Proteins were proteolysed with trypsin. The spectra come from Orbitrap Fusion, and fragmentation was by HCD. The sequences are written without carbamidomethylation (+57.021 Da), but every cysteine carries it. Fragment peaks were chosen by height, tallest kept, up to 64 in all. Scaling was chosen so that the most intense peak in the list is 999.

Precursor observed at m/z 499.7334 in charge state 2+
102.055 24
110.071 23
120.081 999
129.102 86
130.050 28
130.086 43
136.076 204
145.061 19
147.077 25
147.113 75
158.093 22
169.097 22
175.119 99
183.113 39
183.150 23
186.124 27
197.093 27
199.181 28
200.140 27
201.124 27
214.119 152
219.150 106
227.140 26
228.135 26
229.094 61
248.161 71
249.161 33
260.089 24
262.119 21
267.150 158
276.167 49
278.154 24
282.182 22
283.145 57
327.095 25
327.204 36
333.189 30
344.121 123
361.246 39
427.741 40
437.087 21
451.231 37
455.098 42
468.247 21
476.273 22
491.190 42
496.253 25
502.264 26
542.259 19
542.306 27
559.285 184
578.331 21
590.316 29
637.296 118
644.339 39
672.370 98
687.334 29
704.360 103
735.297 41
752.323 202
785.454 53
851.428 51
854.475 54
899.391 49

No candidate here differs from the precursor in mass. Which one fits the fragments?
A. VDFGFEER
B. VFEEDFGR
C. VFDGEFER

Option C, VFDGEFER.

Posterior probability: 99%
Interpreted peaks: 102.055 (Imm-E), 120.081 (Imm-F), 158.093 (y1-NH3), 175.119 (y1), 219.150 (a2), 451.231 (y3), 637.296 (y5), 735.297 (y6-NH3), 752.323 (y6), 899.391 (y7)